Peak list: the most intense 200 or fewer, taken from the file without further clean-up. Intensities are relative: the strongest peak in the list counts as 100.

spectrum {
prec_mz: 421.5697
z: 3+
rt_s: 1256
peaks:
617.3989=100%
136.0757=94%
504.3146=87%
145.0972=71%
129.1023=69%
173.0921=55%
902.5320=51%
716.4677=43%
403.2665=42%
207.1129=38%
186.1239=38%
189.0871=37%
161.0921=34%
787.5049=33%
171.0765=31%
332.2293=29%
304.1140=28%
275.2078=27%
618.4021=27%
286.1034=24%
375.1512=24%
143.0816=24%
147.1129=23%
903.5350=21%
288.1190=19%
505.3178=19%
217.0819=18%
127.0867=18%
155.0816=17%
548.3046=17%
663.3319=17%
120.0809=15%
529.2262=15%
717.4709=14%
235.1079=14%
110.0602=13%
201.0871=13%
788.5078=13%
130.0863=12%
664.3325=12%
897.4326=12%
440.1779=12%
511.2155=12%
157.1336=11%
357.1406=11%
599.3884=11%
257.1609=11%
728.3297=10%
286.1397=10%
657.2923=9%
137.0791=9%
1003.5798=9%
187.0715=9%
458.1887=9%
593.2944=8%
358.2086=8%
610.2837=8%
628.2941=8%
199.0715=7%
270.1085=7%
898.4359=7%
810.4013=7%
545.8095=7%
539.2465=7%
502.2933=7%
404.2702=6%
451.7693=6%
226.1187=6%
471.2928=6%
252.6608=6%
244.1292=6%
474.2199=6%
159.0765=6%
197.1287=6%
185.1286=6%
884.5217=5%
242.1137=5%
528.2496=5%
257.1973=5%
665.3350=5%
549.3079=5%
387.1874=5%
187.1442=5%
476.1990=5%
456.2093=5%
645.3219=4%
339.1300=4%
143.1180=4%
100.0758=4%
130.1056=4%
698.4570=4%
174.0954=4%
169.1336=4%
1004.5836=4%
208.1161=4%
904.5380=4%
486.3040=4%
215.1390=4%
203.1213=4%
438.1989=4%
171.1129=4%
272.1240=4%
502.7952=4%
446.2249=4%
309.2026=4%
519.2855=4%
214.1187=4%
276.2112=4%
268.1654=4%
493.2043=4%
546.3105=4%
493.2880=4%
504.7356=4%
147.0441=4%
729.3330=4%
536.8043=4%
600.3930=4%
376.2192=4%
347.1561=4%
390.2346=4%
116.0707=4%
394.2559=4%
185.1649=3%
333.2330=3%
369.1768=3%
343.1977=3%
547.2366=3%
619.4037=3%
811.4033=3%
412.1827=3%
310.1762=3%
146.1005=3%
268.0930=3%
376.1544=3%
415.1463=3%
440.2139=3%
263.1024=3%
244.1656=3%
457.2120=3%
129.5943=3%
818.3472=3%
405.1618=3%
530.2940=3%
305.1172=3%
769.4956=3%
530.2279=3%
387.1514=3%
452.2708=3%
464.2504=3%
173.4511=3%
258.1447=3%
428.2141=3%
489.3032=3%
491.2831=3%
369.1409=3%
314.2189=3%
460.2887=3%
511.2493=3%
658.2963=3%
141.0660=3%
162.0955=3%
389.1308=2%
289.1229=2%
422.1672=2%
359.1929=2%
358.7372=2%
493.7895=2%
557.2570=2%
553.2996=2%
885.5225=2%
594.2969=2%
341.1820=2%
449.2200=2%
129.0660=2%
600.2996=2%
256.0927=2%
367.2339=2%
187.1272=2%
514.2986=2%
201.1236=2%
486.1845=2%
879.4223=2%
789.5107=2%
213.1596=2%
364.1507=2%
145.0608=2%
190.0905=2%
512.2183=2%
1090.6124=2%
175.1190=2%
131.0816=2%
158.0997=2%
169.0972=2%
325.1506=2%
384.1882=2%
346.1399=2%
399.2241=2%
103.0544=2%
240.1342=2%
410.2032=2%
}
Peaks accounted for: 147.1129 y1+ +K | 275.2078 y2+ +K | 332.2293 y3+ +G | 403.2665 y4+ +A | 504.3146 y5+ +T | 252.6608 y5++ | 617.3989 y6+ +L | 309.2026 y6++ | 716.4677 y7+ +V | 358.7372 y7++ | 787.5049 y8+ +A | 394.2559 y8++ | 902.5320 y9+ +D | 451.7693 y9++ | 1003.5798 y10+ +T | 502.2933 y10++ | 1090.6124 y11+ +S | 545.8095 y11++ | 173.0921 b2+ +AT | 476.1990 b5+ +STD | 547.2366 b6+ +A | 129.1023 y1-H2O+ | 130.0863 y1-NH3+ | 257.1973 y2-H2O+ | 129.5943 y2-NH3++ | 314.2189 y3-H2O+ | 486.3040 y5-H2O+ | 599.3884 y6-H2O+ | 698.4570 y7-H2O+ | 769.4956 y8-H2O+ | 884.5217 y9-H2O+ | 493.2880 y10-H2O++ | 536.8043 y11-H2O++ | 155.0816 b2-H2O+ | 242.1137 b3-H2O+ | 458.1887 b5-H2O+ | 529.2262 b6-H2O+ | 628.2941 b7-H2O+ | 145.0972 a2+ | 129.0660 int(AG) | 143.1180 int(AV-CO) | 159.0765 int(DA-CO) | 161.0921 int(TS-CO) | 171.0765 int(TS-H2O) | 171.1129 int(AV) | 185.1649 int(VL-CO) | 186.1239 int(GK) | 187.0715 int(DA) | 187.1442 int(LT-CO) | 189.0871 int(TS) | 197.1287 int(LT-H2O) | 199.0715 int(TD-H2O) | 213.1596 int(VL) | 215.1390 int(LT) | 217.0819 int(TD) | 257.1609 int(AGK) | 270.1085 int(TDA-H2O) | 286.1034 int(STD-H2O) | 286.1397 int(DAV) | 288.1190 int(TDA) | 304.1140 int(STD) | 343.1977 int(LTAG) | 358.2086 int(TAGK) | 375.1512 int(STDA) | 387.1874 int(TDAV) | 399.2241 int(DAVL) | 405.1618 int(TSTD) | 130.1056 y1-H2O+ iso1 | 146.1005 a2+ iso1 | 162.0955 int(TS-CO) iso1 | 174.0954 b2+ iso1 | 187.1272 int(GK) iso1 | 190.0905 int(TS) iso1 | 276.2112 y2+ iso1 | 289.1229 int(TDA) iso1 | 305.1172 int(STD) iso1 | 333.2330 y3+ iso1 | 376.1544 int(STDA) iso1 | 404.2702 y4+ iso1 | 452.2708 y9++ iso1 | 493.7895 y10-H2O++ iso1 | 502.7952 y10++ iso1 | 505.3178 y5+ iso1 | 530.2279 b6-H2O+ iso1 | 546.3105 y11++ iso1 | 600.3930 y6-H2O+ iso1 | 618.4021 y6+ iso1 | 619.4037 y6+ iso2 | 717.4709 y7+ iso1 | 788.5078 y8+ iso1 | 789.5107 y8+ iso2 | 885.5225 y9-H2O+ iso1 | 903.5350 y9+ iso1 | 904.5380 y9+ iso2 | 1004.5836 y10+ iso1
Candidates:
#1 ATSTDAVLTAGKK (confidence 0.99)
Calculated mass: 1261.6878 Da | Error: -0.4 ppm | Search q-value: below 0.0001 | Protein: Teichoic acid export ATP-binding and carbohydrate-binding protein (SMUL_2558, A0AA86E0J0) | Location: 300-312 | Species: Sulfurospirillum multivorans | Measured neutral mass: 1261.687 Da
Further peaks fit a co-eluting peptide: YAESFDGTDKK, 3+, precursor 420.86. Ions: 235.1079 b2+ | 364.1507 b3+ | 390.2346 y3+ | 491.2831 y4+ | 548.3046 y5+ | 663.3319 y6+ | 810.4013 y7+ | 897.4326 y8+

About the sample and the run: Species listed for the study: Sulfurospirillum multivorans and Sulfurospirillum cavolei NBRC 109482. Sample conditions: material: cells; extract: crude extract, short SDS gel cleanup. Digestion was done with trypsin. Tandem mass spectra were obtained on Orbitrap Fusion by means of HCD fragmentation.